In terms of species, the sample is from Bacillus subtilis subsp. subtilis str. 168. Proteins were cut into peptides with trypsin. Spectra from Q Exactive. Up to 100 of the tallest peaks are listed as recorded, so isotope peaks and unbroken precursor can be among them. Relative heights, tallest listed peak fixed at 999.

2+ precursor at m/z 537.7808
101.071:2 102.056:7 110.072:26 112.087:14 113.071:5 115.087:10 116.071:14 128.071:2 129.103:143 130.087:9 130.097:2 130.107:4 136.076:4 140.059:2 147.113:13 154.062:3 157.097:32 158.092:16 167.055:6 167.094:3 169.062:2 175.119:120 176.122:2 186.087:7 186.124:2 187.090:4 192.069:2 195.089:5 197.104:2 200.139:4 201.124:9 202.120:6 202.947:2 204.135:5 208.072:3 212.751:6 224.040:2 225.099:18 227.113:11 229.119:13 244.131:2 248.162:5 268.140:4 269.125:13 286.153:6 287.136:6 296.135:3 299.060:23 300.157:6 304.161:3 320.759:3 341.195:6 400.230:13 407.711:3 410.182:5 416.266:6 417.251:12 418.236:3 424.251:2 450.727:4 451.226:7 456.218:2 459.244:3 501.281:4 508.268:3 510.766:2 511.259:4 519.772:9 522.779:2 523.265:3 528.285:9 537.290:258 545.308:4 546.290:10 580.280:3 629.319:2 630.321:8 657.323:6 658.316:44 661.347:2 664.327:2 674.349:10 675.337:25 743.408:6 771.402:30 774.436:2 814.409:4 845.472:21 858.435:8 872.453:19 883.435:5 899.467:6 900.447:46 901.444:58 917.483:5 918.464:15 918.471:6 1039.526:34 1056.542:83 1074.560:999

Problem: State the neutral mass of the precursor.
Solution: The m/z less the proton mass (1.00728), all multiplied by 2, is 1073.547 Da.

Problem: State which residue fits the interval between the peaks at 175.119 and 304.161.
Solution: The observed gap, 129.042, agrees with the residue mass of glutamine (Q) with deamidation, 129.043.

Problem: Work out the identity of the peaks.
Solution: 175.119 y1 +R; 304.161 y2 +Q[Deamidated]; 417.251 y3 +I; 546.290 y4 +E; 675.337 y5 +E; 918.464 y7 +SR; 157.097 b2 +GV; 244.131 b3 +S; 400.230 b4 +R; 658.316 b6 +EE; 771.402 b7 +I; 900.447 b8 +Q[Deamidated]; 450.727 b8^2+; 158.092 y1-NH3; 286.153 y2-H2O; 287.136 y2-NH3; 528.285 y4-H2O; 657.323 y5-H2O; 814.409 y6-NH3; 407.711 y6-NH3^2+; 901.444 y7-NH3; 451.226 y7-NH3^2+; 511.259 b5-H2O; 129.103 a2; 630.321 a6; 743.408 a7; 872.453 a8; 1074.560 p; 102.056 imm E; 112.087 imm R-NH3; 130.107 a2 isotope; 176.122 y1 isotope

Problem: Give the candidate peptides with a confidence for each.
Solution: GVSREEIQ[Deamidated]R
Conf.: 0.99
Next best: none

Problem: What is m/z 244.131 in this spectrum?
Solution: m/z 244.131 corresponds to b3, i.e. the first 3 residues (GVS), charge 1+.

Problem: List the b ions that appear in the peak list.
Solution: b2, b3, b4, b6, b7 and b8.

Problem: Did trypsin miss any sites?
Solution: Yes, 1; the enzyme did not cut after R4.

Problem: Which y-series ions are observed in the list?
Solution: y1, y2, y3, y4, y5 and y7.